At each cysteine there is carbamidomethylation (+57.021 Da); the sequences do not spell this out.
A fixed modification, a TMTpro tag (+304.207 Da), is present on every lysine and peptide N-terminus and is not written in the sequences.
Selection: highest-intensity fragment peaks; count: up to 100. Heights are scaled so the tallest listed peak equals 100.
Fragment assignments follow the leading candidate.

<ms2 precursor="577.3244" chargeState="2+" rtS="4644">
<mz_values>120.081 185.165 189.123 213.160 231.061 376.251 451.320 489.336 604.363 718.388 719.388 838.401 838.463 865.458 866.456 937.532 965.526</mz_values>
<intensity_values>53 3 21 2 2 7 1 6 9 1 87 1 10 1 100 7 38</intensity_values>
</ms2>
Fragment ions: 120.081 immonium F, 185.165 internal VL-CO, 189.123 y2, 213.160 internal VL, 231.061 internal DD, 376.251 b1, 489.336 b2, 604.363 b3, 719.388 b4, 838.463 a5, 866.456 b5, 937.532 a6, 965.526 b6
ID: ALDDFVLG (high, 99%)
PTMs: only the fixed ones | Elemental formula: C47[13C]7H85N9[15N]2O16 | Precursor error: -0.8 ppm | Backbone bonds with an ion: 6 of 7 | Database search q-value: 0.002 | From protein: PRA1 family protein 2 (Praf2, Q9JIG8) | Species: Mus musculus | Observed mass: 1152.634 Da | Cleavage: one end was not made by the enzyme

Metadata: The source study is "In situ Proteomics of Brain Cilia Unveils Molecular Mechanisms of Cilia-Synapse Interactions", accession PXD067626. Source species: Mus musculus. Recorded for this sample: extract: streptavidin-enriched biotinylated proteins; fraction: fraction 4. Protease used: trypsin. The fragmentation method was HCD.